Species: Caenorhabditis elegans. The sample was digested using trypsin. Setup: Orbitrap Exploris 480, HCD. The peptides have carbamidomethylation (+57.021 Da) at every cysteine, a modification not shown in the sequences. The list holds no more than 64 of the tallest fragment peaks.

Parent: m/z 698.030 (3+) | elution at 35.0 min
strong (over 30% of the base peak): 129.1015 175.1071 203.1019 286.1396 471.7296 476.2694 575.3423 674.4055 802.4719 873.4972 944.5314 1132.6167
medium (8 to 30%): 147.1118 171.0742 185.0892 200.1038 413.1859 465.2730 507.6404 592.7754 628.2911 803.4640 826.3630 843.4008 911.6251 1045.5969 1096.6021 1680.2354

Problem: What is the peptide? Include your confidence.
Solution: {"TTTSNGPTTVSTAAQVVTVEK": "99%"}

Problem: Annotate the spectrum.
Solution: 147.1118 [y_1] | 476.2694 [y_4] | 575.3423 [y_5] | 674.4055 [y_6] | 802.4719 [y_7] | 873.4972 [y_8] | 944.5314 [y_9] | 1045.5969 [y_10] | 1132.6167 [y_11] | 203.1019 [b_2] | 129.1015 [y_1-H2O] | 185.0892 [b_2-H2O] | 286.1396 [b_3-H2O] | 175.1071 [a_2] | 200.1038 [int(AQ)]

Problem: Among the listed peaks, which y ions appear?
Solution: y1, y4, y5, y6, y7, y8, y9, y10 and y11.